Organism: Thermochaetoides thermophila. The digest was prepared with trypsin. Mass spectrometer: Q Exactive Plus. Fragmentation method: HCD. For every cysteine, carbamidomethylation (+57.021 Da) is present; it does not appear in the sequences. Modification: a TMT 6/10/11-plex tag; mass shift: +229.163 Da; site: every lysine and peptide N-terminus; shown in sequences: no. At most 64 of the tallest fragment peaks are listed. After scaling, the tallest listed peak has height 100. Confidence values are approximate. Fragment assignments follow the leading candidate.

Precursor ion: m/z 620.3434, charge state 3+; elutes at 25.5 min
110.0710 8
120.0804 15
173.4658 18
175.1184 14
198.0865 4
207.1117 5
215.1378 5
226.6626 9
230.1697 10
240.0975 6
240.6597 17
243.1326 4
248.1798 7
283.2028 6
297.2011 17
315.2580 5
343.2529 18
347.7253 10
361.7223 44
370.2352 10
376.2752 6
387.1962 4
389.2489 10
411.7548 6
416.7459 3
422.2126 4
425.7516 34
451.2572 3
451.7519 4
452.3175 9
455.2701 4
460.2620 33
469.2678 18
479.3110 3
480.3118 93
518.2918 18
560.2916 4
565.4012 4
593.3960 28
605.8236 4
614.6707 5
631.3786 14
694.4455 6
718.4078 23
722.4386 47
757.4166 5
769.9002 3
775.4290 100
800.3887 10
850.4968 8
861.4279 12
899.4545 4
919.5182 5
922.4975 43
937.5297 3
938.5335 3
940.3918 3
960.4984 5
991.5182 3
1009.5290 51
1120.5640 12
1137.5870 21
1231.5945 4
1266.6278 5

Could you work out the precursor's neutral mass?
1858.008 Da, which is the difference m/z − 1.00728 multiplied by 3.

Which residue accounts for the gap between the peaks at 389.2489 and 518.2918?
The gap is 129.0429, which matches glutamate (E), residue mass 129.0426.

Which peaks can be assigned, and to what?
y7 775.4290
b2 480.3118
y9 1009.5290
b4 722.4386
b4++ 361.7223
y8 922.4975
b5++ 425.7516
b6-H2O++ 460.2620
b3 593.3960
y6 718.4078
y10 1137.5870
b1 343.2529
b6++ 469.2678
y4 518.2918
b3++ 297.2011
b2++ 240.6597
F immonium 120.0804
y1 175.1184
y5 631.3786
y10-NH3 1120.5640
intact tag 230.1697
y3 389.2489
a2 452.3175
H immonium 110.0710
b5 850.4968
a4 694.4455
p-NH3+++ 614.6707
y7-H2O 757.4166
b6-H2O 919.5182
a1 315.2580
TL internal 215.1378
y11 1266.6278
y10-H2O++ 560.2916
b9-H2O++ 605.8236
a3 565.4012
LE internal 243.1326
y9-H2O 991.5182
b6 M+1 938.5335
b6 937.5297
b5-H2O++ 416.7459

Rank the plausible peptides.
1. LHLEQSFGSIETLR: 0.99

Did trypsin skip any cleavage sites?
No missed cleavages.